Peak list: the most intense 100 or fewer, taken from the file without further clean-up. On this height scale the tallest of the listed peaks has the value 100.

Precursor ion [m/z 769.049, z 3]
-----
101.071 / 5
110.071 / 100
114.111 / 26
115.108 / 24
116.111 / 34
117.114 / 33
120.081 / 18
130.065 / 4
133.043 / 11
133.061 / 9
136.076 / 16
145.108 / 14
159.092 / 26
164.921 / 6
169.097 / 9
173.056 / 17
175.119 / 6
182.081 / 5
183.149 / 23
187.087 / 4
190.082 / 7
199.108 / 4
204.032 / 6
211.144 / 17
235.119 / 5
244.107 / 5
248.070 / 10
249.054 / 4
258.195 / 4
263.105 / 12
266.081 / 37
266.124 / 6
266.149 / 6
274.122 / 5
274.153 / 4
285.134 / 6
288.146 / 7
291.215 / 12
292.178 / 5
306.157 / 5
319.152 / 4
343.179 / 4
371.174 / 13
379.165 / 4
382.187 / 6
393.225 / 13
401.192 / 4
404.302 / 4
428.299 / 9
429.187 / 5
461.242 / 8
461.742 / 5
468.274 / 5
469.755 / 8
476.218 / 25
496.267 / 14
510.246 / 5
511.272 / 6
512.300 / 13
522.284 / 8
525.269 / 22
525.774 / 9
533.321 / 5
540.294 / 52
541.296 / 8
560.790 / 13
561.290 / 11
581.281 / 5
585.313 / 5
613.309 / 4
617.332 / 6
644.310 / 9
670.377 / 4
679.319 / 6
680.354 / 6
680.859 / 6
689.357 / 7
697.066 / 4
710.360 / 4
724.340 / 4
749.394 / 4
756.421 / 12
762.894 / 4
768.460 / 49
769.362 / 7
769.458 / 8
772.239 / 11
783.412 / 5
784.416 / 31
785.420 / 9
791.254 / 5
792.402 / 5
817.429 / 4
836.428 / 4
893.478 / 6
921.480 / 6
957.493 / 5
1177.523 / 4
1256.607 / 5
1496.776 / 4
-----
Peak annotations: 101.07 -> imm Q, 110.07 -> imm H, 114.11 -> tag reporter, 115.11 -> tag reporter, 116.11 -> tag reporter, 117.11 -> tag reporter, 120.08 -> imm F, 133.04 -> imm C(cam), 145.11 -> whole tag, 169.10 -> int PA, 183.15 -> int PL-CO, 211.14 -> int PL, 235.12 -> int HP, 248.07 -> y2-H2O, 266.08 -> y2, 266.12 -> int HQ, 266.15 -> int PAP, 274.12 -> int LC(cam), 285.13 -> int FH, 292.18 -> b1, 306.16 -> int HPA, 371.17 -> int PLC(cam), 379.17 -> y3, 382.19 -> y7-H2O^2, 393.23 -> b2, 429.19 -> int SGFH, 461.24 -> b6^2, 461.74 -> b6^2 13C, 476.22 -> y4, 510.25 -> int PFHQ, 512.30 -> a3, 522.28 -> b3-H2O, 525.27 -> b7^2, 525.77 -> b7^2 13C, 540.29 -> b3, 541.30 -> b3 13C, 560.79 -> b8^2, 561.29 -> b8^2 13C, 581.28 -> int PFHQA, 617.33 -> b9^2, 644.31 -> y6, 680.35 -> b11-H2O^2, 680.86 -> b11-H2O^2 13C, 689.36 -> b11^2, 756.42 -> a5, 762.89 -> b12^2, 784.42 -> b5, 785.42 -> b5 13C, 893.48 -> a6, 921.48 -> b6, 1256.61 -> y12
What it could be:
* (itraq4)-FTFPFHQALSGFHPAPLC(cam)S - almost certain
Theoretical neutral mass: 2304.1272 Da
Bonds covered: 14 of 18
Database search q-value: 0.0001
Species: Mus musculus
Neutral mass: 2304.125 Da
Cleavage: one end was not made by the enzyme
Residues whose order the peaks leave open: P4-F5, S10-G11, P14-A15, C18-S19

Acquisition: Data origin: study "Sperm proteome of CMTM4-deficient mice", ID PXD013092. Sample: Mus musculus. Digested with trypsin. Spectrometer: Q Exactive.